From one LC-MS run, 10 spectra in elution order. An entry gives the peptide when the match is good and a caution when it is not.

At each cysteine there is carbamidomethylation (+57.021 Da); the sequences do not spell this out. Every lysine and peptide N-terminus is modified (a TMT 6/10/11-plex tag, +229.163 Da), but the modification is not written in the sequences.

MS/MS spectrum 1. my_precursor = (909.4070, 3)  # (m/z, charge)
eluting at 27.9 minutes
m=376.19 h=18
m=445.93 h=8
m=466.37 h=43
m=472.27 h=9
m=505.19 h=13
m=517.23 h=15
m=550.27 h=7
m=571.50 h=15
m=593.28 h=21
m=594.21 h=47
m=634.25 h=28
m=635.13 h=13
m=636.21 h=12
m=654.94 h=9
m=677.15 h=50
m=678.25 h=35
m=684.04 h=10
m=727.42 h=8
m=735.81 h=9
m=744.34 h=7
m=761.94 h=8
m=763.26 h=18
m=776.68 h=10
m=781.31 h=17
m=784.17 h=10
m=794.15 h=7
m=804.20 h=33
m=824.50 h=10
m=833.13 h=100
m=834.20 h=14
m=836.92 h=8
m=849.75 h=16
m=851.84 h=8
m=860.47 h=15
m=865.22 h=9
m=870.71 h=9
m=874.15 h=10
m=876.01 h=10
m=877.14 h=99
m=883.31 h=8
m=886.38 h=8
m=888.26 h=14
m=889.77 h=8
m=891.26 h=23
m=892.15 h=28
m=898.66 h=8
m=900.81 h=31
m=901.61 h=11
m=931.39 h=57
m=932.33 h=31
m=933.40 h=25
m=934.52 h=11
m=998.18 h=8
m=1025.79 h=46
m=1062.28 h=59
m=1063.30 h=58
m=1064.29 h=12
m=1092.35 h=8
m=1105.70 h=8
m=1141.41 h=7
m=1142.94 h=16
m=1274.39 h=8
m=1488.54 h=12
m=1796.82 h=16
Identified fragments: 833.13 = y13^2 | 877.14 = precursor-98^3 | 1062.28 = b7 | 931.39 = y6 | 677.15 = b4 | 1025.79 = y16^2 | 466.37 = y6^2 | 932.33 = y6+i | 634.25 = y3 | 763.26 = y4 | 376.19 = y1 | 849.75 = b14-98^2 | 517.23 = b3 | 571.50 = y8^2 | 635.13 = y3+i | 505.19 = y2 | 784.17 = y12^2 or b12-18^2 | 654.94 = y9^2 | 1274.39 = b9 | 998.18 = b17-98^2 | 1105.70 = y17^2 | 898.66 = b14^2 | 1092.35 = y18-98^2 | 744.34 = b12-98^2
Peptide call: SEACPCQPDSGS(+79.97)PLPAEEEK
ID confidence: likely, 80%
Could also be: SEACPCQPDS(+79.97)GSPLPAEEEK - long shot, 15%
The site of the modification is ambiguous.

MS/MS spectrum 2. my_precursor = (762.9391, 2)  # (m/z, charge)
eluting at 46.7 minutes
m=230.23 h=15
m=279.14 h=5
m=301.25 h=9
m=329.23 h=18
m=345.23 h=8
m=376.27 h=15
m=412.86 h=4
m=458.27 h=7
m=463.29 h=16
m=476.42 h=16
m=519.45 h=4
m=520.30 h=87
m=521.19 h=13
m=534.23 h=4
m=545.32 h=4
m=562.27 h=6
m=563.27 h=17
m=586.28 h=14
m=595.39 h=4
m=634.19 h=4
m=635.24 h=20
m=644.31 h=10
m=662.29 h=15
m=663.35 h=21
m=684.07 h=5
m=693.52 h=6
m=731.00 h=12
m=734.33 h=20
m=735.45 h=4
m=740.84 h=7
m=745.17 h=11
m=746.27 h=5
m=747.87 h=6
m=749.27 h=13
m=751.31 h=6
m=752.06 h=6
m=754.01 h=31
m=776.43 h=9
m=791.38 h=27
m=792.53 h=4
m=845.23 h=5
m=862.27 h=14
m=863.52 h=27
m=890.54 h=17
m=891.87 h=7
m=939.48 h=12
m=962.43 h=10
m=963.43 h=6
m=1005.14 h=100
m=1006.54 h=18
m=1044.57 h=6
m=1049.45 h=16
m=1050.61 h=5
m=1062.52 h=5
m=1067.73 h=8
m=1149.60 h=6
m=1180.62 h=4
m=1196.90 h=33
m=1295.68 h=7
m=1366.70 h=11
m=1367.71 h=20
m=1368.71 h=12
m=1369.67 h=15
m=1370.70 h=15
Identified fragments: 520.30 = y3 | 1196.90 = y9 | 754.01 = precursor-18^2 | 863.52 = y6 | 791.38 = b5 | 635.24 = y4 | 734.33 = y5 | 329.23 = b1 | 563.27 = b3 | 890.54 = b6 | 476.42 = b2 | 1049.45 = y8 | 463.29 = y2 | 376.27 = y1 | 662.29 = b4 | 521.19 = y3+i | 962.43 = y7 | 644.31 = b4-18 | 301.25 = a1 | 458.27 = b2-18 | 963.43 = y7+i | 1149.60 = b9 | 1044.57 = b8-18 | 1062.52 = b8 | 1050.61 = y8+i | 735.45 = y5+i | 792.53 = b5+i | 545.32 = b3-18
Peptide call: VFSVEVDGSK
ID confidence: near certain, 99%
Could also be: n/a

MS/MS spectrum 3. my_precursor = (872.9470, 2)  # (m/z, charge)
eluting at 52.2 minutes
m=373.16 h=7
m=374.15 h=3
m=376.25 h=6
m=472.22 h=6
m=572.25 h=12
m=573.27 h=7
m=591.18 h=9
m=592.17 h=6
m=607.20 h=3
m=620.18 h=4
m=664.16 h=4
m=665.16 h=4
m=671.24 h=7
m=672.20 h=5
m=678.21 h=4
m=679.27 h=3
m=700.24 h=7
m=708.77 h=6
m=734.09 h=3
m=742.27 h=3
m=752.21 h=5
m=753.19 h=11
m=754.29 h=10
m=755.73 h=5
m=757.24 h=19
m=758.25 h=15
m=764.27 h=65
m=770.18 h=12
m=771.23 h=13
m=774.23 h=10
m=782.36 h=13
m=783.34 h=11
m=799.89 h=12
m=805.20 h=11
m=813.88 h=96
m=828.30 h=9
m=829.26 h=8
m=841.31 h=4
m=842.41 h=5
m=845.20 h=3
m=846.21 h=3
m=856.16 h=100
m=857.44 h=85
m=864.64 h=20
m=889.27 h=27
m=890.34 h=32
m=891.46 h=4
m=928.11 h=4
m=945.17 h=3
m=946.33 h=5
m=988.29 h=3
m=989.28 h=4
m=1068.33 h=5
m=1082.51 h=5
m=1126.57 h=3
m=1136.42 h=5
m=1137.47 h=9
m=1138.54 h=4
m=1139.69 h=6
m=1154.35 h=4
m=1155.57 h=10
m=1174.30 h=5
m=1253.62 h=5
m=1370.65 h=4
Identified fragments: 856.16 = b6 | 813.88 = b13^2 | 764.27 = b12^2 | 889.27 = y8 | 864.64 = precursor-17^2 | 757.24 = b5 | 774.23 = y7-18 | 591.18 = y5 | 828.30 = a6 | 1137.47 = b9-17 | 1136.42 = b9-18 | 1138.54 = b9-17+i | 620.18 = b4 | 1370.65 = a11 | 678.21 = y6 | 1154.35 = b9 | 988.29 = y9
Peptide call: FGGEHVPNSPFQVT
ID confidence: near certain, 99%
Could also be: n/a

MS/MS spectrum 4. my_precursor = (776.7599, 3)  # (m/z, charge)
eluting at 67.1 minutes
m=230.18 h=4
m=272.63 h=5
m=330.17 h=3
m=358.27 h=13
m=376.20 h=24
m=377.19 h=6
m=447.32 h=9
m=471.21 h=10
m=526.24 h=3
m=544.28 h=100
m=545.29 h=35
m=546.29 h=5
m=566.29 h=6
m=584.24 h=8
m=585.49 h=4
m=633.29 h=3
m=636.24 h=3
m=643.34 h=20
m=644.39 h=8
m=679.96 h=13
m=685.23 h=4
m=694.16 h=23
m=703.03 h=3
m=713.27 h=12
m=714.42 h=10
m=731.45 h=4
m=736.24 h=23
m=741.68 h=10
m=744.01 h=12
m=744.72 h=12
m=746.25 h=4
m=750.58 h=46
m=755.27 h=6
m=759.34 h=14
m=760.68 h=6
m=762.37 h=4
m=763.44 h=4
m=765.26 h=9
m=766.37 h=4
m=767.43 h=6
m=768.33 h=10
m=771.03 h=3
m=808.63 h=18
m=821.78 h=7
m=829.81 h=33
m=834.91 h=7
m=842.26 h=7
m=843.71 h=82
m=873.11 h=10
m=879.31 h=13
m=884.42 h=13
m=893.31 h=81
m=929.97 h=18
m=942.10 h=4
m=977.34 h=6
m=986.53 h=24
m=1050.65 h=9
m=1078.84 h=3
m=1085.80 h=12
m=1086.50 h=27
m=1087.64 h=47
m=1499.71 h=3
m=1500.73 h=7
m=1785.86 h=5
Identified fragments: nothing assigned
Peptide call: not identified

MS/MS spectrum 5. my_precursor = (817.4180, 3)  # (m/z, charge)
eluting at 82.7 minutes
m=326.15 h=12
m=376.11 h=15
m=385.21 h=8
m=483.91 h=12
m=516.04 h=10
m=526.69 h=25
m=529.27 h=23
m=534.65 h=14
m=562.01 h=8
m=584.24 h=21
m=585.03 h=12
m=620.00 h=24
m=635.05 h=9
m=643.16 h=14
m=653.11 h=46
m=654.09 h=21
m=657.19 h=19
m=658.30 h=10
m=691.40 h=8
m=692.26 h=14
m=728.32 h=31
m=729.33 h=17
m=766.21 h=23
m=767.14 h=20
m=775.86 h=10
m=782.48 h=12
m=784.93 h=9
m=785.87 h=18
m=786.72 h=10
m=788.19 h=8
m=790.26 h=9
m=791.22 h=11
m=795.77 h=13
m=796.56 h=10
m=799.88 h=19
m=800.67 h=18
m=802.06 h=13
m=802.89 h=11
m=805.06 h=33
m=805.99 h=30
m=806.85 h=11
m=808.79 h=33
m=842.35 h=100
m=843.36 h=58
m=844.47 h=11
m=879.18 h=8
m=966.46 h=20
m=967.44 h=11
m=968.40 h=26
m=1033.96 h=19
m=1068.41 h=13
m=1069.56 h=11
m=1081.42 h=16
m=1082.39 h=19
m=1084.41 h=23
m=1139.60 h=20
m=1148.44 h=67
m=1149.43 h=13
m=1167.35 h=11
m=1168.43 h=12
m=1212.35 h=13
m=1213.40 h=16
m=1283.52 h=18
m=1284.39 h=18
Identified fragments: 842.35 = b6 | 1148.44 = b19^2 | 843.36 = b6+i | 653.11 = y5 | 805.06 = y14^2 | 728.32 = b5 | 968.40 = b16^2 | 620.00 = b10^2 | 1084.41 = b18^2 | 766.21 = y6 | 529.27 = b3 | 654.09 = y5+i | 966.46 = y8 | 1033.96 = b17^2 | 1284.39 = y11+i | 1283.52 = y11 | 729.33 = b5+i | 1081.42 = y9 | 692.26 = y12^2 | 1212.35 = y10 | 1068.41 = b8 | 967.44 = y8+i | 1069.56 = b8+i | 516.04 = y4 | 879.18 = y7 | 385.21 = y3
Peptide call: SLVQANPEVAMDSIIHMTQH
ID confidence: near certain, 99%
Could also be: n/a

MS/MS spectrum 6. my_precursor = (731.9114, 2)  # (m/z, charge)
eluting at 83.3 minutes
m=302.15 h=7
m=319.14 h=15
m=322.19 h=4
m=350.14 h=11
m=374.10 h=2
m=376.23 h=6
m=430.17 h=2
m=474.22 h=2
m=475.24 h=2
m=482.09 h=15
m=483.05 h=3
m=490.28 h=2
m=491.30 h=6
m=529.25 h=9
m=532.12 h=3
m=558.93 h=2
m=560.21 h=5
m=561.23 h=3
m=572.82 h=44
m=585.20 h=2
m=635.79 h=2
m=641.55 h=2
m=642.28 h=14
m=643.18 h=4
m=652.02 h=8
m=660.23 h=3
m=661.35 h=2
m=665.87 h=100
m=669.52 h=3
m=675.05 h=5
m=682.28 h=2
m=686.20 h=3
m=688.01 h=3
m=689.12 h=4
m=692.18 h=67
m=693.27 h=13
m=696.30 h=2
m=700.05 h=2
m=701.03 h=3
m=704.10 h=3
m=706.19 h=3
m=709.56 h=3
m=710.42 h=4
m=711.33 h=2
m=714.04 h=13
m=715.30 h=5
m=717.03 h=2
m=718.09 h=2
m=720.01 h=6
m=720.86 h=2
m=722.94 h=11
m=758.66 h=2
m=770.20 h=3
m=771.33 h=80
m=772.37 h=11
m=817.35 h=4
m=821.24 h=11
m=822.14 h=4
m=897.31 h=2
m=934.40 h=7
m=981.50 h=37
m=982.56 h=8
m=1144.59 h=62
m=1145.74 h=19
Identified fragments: 771.33 = b5 | 692.18 = y5 | 1144.59 = b8 | 981.50 = b7 | 1145.74 = b8+i | 482.09 = y3 | 319.14 = y2 | 642.28 = b4 | 693.27 = y5+i | 722.94 = precursor-18^2 | 821.24 = y6 | 772.37 = b5+i | 529.25 = b3 | 982.56 = b7+i | 934.40 = y7 | 643.18 = b4+i | 822.14 = y6+i | 483.05 = y3+i | 430.17 = b2
Peptide call: SIVLEPIYWN
ID confidence: near certain, 99%
Could also be: n/a

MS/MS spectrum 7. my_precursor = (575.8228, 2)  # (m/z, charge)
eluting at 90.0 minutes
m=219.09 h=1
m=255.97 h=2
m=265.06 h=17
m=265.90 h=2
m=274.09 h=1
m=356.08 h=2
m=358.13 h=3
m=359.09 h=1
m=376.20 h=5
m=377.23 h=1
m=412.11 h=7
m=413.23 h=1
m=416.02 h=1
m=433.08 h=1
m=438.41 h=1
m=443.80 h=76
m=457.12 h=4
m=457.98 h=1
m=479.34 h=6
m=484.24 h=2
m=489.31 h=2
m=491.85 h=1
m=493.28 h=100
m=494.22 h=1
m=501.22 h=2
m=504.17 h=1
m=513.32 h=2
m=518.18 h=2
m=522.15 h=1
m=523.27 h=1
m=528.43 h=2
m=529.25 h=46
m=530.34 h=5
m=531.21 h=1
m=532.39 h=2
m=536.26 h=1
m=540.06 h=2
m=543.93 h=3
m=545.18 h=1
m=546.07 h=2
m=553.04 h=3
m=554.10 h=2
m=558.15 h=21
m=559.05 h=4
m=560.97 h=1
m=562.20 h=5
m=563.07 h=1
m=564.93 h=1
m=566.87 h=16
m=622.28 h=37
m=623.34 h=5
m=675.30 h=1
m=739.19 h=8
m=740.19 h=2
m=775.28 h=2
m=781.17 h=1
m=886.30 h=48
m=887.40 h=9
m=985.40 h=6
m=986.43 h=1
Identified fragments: 886.30 = b6 | 529.25 = b3 | 622.28 = y5 | 265.06 = y2 | 566.87 = precursor-18^2 | 887.40 = b6+i | 739.19 = b5 | 412.11 = y3 | 985.40 = b7 | 623.34 = y5+i | 530.34 = b3+i | 740.19 = b5+i | 986.43 = b7+i | 413.23 = y3+i
Peptide call: EGLPLM(+15.99)VF
ID confidence: near certain, 99%
Could also be: n/a

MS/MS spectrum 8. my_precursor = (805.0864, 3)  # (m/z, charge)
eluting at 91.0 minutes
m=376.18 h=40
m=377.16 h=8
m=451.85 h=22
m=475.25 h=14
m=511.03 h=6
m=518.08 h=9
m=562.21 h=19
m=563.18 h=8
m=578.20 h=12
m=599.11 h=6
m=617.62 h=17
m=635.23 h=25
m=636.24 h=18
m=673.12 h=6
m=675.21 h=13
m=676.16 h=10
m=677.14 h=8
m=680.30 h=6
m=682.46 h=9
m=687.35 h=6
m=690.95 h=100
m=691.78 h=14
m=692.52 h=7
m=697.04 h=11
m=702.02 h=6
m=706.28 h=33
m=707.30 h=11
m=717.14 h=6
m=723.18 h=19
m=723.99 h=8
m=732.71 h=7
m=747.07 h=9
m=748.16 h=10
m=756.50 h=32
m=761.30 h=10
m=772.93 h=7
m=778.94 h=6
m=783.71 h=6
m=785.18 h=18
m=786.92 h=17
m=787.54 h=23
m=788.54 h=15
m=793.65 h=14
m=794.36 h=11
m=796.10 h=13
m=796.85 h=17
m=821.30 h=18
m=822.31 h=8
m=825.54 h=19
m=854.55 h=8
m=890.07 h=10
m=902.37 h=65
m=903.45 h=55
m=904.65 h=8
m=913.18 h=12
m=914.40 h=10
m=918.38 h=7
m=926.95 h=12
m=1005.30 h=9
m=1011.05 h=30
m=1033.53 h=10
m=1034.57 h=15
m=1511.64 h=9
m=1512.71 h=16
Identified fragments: 690.95 = b10^2 | 902.37 = y9 | 706.28 = y7 or b4 | 756.50 = b11^2 | 635.23 = y6 | 451.85 = y9^2 | 821.30 = b5 | 796.85 = y15^2 | 578.20 = y5 | 1033.53 = y10 | 748.16 = y14^2 | 890.07 = b14^2 | 1511.64 = b11 | 1005.30 = b7 | 854.55 = y16^2 or b13^2 | 822.31 = b5+i | 918.38 = b6
Peptide call: IYAEDPSNNFMPVAGPLVHL
ID confidence: very likely, 90%
Could also be: n/a

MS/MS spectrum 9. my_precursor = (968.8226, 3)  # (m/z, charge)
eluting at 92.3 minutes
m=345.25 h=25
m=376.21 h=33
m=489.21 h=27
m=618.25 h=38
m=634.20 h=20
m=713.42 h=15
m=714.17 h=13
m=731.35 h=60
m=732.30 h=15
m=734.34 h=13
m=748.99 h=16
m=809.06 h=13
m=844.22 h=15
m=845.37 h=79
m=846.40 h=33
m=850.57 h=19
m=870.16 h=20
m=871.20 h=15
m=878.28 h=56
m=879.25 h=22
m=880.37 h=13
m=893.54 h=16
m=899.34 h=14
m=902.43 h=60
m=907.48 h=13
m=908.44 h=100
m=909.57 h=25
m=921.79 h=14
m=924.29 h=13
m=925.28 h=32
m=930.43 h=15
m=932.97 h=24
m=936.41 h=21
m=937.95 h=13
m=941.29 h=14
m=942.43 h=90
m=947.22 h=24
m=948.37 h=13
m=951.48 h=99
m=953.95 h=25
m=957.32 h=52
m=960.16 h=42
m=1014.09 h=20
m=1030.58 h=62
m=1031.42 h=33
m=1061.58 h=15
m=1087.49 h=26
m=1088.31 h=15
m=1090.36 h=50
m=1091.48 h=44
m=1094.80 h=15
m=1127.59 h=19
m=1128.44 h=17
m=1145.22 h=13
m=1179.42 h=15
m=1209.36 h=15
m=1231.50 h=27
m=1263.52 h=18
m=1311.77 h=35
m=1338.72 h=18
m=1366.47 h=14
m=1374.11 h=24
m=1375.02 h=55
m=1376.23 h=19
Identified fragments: nothing assigned
Peptide call: not identified

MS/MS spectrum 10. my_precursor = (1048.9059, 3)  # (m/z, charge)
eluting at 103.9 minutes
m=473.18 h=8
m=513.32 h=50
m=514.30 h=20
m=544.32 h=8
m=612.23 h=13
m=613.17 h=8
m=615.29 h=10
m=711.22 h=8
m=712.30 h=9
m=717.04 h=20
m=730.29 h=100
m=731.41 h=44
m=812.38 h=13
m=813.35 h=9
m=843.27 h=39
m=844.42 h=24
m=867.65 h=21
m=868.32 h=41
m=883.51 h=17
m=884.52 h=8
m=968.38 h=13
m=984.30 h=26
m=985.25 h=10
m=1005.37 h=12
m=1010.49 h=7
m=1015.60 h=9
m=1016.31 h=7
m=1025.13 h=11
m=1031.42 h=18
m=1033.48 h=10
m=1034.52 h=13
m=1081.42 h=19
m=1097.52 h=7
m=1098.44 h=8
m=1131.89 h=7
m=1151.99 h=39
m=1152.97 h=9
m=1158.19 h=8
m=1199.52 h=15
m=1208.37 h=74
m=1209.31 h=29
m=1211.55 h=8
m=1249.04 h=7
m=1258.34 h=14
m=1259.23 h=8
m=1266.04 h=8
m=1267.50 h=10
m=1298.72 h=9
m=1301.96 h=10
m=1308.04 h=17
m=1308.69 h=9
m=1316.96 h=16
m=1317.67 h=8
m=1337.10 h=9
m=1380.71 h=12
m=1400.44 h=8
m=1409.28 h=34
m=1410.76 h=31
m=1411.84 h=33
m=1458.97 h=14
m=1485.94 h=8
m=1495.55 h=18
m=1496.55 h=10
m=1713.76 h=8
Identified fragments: 730.29 = b6 | 1208.37 = y23^2 | 513.32 = y5 | 731.41 = b6+i | 868.32 = b15^2 | 843.27 = b7 | 1151.99 = y22^2 | 1411.84 = y14+i | 1410.76 = y14 | 984.30 = y10 | 844.42 = b7+i | 514.30 = y5+i | 1081.42 = b19^2 | 883.51 = y9 | 1316.96 = b24^2 | 1258.34 = b23-18^2 | 968.38 = b17^2 | 612.23 = y6 | 812.38 = y8 | 1380.71 = y27^2 | 615.29 = b5 | 985.25 = y10+i | 1267.50 = b23^2 | 1015.60 = b18-18^2 | 712.30 = b6-18 | 1337.10 = y26^2 | 473.18 = b3 | 711.22 = y7 | 884.52 = y9+i | 544.32 = b4 | 1266.04 = y24^2 | 1485.94 = b28^2 | 1158.19 = b21-18^2 | 1097.52 = y11 | 1131.89 = b20^2
Peptide call: VGSAADIPINISETDLSLLTATVVPPSGR with a sodium ion in place of a proton (+21.982 Da) (unlocalised)
ID confidence: very likely, 90%
Could also be: n/a

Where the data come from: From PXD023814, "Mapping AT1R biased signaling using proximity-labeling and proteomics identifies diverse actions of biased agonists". The biological material was derived from Homo sapiens. Sample details: material: cells (streptavidin-enriched proximity-labeled proteins); genotype: doxycycline-inducible AT1R-APEX overexpression; extract: biotin-streptavidin enrichment; method: TMT multiplexed labeling, Orbitrap. The proteins had been digested by trypsin. Precursors were fragmented using CID. Fragment masses are of low resolution, good to about 0.5 m/z.